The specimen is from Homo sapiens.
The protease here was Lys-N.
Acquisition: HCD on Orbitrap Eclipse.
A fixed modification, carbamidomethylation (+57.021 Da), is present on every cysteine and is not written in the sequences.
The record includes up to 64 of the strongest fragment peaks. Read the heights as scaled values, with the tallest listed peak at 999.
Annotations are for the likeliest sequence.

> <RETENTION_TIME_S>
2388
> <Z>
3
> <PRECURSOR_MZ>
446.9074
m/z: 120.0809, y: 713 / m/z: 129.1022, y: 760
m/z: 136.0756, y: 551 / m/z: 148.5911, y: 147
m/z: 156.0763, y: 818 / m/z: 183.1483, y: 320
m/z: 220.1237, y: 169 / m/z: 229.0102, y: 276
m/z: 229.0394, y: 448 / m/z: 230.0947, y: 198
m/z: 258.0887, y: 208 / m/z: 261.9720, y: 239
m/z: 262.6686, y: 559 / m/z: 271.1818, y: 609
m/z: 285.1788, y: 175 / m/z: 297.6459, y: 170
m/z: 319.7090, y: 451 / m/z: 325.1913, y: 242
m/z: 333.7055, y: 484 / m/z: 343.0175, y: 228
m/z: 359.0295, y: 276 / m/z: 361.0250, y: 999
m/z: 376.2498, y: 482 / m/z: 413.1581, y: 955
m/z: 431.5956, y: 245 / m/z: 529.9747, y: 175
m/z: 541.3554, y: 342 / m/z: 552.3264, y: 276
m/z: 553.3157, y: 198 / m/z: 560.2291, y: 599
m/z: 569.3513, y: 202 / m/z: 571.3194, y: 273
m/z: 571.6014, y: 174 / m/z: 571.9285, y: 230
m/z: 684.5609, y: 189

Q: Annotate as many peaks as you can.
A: 156.0763 = y1 | 413.1581 = y3 | 560.2291 = y4 | 569.3513 = b5 | 285.1788 = b5²⁺ | 333.7055 = b6²⁺ | 220.1237 = b4-NH3²⁺ | 552.3264 = b5-NH3 | 325.1913 = b6-NH3²⁺ | 541.3554 = a5 | 120.0809 = imm F

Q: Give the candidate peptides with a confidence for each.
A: KGRNIPIFPCH (high, 99%)

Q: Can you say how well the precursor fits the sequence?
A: The m/z should be 446.9082 in theory, so the error is -1.7 ppm.

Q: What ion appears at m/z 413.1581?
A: The peak at m/z 413.1581 is y3: the last 3 residues (PCH), charge 1+.